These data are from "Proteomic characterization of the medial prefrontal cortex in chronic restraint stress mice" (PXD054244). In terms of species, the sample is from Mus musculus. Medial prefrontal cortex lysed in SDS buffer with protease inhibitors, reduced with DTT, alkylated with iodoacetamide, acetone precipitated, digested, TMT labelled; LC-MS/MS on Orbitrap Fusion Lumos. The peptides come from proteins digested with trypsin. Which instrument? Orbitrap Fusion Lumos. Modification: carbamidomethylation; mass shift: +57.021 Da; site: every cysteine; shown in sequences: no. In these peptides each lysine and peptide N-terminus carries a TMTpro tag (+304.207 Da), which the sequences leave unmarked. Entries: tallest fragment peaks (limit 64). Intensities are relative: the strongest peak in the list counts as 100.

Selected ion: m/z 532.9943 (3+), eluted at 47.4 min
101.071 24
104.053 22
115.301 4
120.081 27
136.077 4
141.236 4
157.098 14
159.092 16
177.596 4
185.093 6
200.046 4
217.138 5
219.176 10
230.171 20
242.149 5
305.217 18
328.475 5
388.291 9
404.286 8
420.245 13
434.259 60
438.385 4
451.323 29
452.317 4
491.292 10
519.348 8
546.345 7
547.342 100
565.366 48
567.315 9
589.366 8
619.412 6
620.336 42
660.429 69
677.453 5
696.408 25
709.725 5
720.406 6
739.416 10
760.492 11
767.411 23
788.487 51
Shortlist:
* EILQIMNK - confident
Chemical formula: C59[13C]14H127N13[15N]4O19S | Calculated mass: 1595.9566 Da | Error: +2.8 ppm | Intensity explained: 61% | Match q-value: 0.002 | Protein: Polyribonucleotide nucleotidyltransferase 1, mitochondrial (Pnpt1, Q8K1R3)
Fragment matches:
101.071 24 Q immonium
104.053 22 M immonium
115.301 4 ?
120.081 27 ?
136.077 4 ?
141.236 4 ?
157.098 14 ?
159.092 16 ?
177.596 4 ?
185.093 6 ?
200.046 4 ?
217.138 5 ?
219.176 10 ?
230.171 20 ?
242.149 5 ?
305.217 18 tag ion
328.475 5 ?
388.291 9 ?
404.286 8 ?
420.245 13 ?
434.259 60 b1
438.385 4 ?
451.323 29 y1
452.317 4 ?
491.292 10 ?
519.348 8 a2
546.345 7 ?
547.342 100 b2
565.366 48 y2
567.315 9 ?
589.366 8 ?
619.412 6 ?
620.336 42 ?
660.429 69 b3
677.453 5 ?
696.408 25 y3
709.725 5 ?
720.406 6 ?
739.416 10 ?
760.492 11 a4
767.411 23 ?
788.487 51 b4